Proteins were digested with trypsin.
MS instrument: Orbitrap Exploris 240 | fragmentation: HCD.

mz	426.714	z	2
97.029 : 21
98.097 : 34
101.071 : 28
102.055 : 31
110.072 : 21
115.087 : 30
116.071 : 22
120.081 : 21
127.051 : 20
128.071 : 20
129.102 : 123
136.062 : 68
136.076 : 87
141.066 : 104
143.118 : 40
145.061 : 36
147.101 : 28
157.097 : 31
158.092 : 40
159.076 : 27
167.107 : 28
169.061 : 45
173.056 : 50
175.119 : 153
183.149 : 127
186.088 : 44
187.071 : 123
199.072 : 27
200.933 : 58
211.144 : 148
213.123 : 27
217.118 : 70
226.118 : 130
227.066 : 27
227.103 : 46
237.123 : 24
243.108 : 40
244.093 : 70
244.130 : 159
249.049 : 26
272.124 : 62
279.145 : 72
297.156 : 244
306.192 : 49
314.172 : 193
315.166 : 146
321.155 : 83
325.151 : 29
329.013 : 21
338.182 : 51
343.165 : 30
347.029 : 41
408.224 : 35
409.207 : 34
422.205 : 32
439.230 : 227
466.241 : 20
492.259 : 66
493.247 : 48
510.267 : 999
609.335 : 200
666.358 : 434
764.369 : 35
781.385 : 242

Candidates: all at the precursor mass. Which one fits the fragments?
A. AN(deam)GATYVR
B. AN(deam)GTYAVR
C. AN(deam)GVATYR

It's C: AN(deam)GVATYR. Matching b and y ions: 6 for A, 6 for B and 10 for C.

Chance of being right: 0.99
Annotated peaks: 129.102: GV-CO internal, 136.076: imm. Y, 145.061: N(deam)G-CO internal, 157.097: GV internal, 158.092: y1-NH3, 159.076: a2, 169.061: b2-H2O, 173.056: N(deam)G internal, 175.119: y1, 187.071: b2, 227.066: b3-NH3, 244.093: b3, 272.124: N(deam)GV internal, 315.166: a4, 321.155: y2-NH3, 325.151: b4-H2O, 338.182: y2, 343.165: b4, 422.205: y3-NH3, 439.230: y3, 492.259: y4-H2O, 510.267: y4, 609.335: y5, 666.358: y6, 781.385: y7